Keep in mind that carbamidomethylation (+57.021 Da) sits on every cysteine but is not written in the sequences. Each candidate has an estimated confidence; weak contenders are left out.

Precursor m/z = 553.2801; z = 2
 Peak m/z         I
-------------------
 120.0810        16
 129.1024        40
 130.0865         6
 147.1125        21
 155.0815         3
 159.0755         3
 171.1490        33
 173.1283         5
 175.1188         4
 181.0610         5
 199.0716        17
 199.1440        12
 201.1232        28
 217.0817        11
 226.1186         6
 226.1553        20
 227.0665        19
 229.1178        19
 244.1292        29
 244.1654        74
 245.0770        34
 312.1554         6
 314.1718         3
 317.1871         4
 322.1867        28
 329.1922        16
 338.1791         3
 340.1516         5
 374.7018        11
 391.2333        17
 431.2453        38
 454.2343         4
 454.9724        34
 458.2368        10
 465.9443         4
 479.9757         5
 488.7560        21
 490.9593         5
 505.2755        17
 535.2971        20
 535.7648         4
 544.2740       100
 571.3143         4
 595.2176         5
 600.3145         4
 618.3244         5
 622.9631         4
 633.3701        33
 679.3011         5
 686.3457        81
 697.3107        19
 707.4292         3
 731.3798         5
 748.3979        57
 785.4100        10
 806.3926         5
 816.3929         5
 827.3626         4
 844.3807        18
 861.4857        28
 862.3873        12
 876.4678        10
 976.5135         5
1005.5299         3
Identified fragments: 147.1125: y1, 244.1654: y2, 391.2333: y3, 505.2755: y4, 633.3701: y5, 317.1871: y5++, 748.3979: y6, 374.7018: y6++, 861.4857: y7, 431.2453: y7++, 976.5135: y8, 488.7560: y8++, 245.0770: b2, 862.3873: b7, 129.1024: y1-H2O, 130.0865: y1-NH3, 226.1553: y2-H2O, 731.3798: y6-NH3, 227.0665: b2-H2O, 340.1516: b3-H2O, 697.3107: b6-H2O, 844.3807: b7-H2O, 217.0817: a2, 544.2740: precursor-H2O++, 201.1232: internal-DL-CO, 229.1178: internal-DL, 244.1292: internal-DK, 120.0810: F immonium
Sequences that fit:
1. EDLDKNFPK - 0.99
Precursor error: +0.5 ppm | Source protein: Protein-lysine methyltransferase METTL21C (METTL21C, Q5VZV1) | Observed mass: 1104.546 Da | Residues whose order the peaks leave open: none

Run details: The origin of the sample is Homo sapiens. Peptide fragmentation: HCD.